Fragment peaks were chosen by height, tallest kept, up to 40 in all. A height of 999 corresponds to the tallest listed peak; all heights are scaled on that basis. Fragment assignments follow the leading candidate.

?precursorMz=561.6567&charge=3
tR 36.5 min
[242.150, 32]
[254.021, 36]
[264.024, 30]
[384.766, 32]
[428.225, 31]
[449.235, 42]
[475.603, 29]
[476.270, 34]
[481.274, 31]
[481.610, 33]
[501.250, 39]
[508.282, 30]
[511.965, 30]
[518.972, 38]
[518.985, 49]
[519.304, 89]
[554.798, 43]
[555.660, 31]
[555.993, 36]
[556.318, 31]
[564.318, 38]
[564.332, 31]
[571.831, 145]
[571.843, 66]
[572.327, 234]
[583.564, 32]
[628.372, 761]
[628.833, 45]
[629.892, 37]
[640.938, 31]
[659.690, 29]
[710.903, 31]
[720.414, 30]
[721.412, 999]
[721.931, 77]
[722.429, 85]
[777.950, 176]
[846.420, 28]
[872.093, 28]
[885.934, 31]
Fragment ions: 384.77: y6^2+, 571.83: y9^2+, 628.37: y10^2+, 721.41: y11^2+, 481.27: y11^3+, 777.95: y12^2+, 518.97: y12^3+, 242.15: b3, 428.23: b4, 720.41: b12^2+, 555.66: precursor-H2O^3+, 555.99: precursor-NH3^3+, 481.61: y11^3+ isotope
Putative peptide: GALWLMNELRRVPK (90%)
Calculated mass: 1681.9450 Da; Bonds covered: 6 of 13; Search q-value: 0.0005; Precursor neutral mass: 1681.948 Da; Order not fixed by the main ion series: G1-A2, M6-E8, L9-V12, P13-K14

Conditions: This sample is of Mus musculus origin. Conditions of this sample: material: liver; extract: endogenous peptide extract. Digestion enzyme: none used. Mass spectrometer used: timsTOF HT.